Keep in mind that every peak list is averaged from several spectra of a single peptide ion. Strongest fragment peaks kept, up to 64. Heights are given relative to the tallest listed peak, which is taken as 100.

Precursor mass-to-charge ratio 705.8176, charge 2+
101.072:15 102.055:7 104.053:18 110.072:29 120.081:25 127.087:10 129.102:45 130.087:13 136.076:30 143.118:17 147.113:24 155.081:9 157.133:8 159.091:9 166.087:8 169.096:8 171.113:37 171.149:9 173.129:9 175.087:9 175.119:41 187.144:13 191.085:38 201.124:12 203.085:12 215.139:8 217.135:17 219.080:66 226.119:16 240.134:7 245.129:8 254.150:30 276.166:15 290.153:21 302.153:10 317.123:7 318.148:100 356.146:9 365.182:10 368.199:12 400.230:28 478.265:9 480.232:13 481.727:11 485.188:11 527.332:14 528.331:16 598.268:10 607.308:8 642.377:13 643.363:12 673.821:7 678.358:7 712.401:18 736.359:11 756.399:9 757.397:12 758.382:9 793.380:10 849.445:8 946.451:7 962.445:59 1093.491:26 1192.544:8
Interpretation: M[+15.9949]AVMPEEELW[+31.9898]K (confidence 99%)
Modified residues: oxidation on M1 and dioxidation on W10; Cleavages seen: 7 of 10; Species: Escherichia coli; Stretches of unproven order: M1-A2, P5-E7
Ion assignments: imm E 102.06 | imm M 104.05 | y1-18 129.10 | y1-17 130.09 | y1 147.11 | b2-64 155.08 | imm W 159.09 | a2 191.09 | b2 219.08 | b3-64 254.15 | a3 290.15 | int(AVM) 302.15 | b3 318.15 | int(PEE) 356.15 | y2 365.18 | y3 478.27 | y7(2+) 481.73 | int(PEEE) 485.19 | int(PEEEL) 598.27 | y4 607.31 | prec-64(2+) 673.82 | y7 962.45 | y8 1093.49 | y9 1192.54

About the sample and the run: Taxon: Escherichia coli. Ion dissociation was performed by HCD.